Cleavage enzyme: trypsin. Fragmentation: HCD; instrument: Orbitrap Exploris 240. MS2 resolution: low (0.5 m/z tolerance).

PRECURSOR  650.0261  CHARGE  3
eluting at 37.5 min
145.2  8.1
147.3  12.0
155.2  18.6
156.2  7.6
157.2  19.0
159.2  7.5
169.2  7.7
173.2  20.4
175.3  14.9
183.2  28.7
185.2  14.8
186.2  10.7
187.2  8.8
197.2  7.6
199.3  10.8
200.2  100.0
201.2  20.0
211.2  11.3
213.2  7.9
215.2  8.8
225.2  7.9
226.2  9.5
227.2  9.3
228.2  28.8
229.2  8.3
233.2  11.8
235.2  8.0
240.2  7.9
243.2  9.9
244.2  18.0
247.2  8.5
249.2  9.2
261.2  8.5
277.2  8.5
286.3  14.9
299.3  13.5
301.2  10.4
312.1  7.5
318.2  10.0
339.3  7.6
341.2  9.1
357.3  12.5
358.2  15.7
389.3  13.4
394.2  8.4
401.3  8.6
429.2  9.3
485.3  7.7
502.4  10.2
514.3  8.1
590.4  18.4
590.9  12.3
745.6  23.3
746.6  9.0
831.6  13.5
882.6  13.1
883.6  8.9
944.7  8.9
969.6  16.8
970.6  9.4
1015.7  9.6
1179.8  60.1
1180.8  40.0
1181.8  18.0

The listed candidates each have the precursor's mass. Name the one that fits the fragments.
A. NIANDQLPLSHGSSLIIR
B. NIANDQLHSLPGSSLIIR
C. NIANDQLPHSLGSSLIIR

Final answer: A, NIANDQLPLSHGSSLIIR.

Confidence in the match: confident
Fragment annotation: 175.3 [y1], 401.3 [y3], 514.3 [y4], 745.6 [y7], 882.6 [y8], 969.6 [y9], 485.3 [y9^2+], 1179.8 [y11], 590.4 [y11^2+], 228.2 [b2], 299.3 [b3], 157.2 [y1-18], 211.2 [b2-17], 200.2 [a2], 746.6 [y7 M+1], 883.6 [y8 M+1], 970.6 [y9 M+1], 1180.8 [y11 M+1]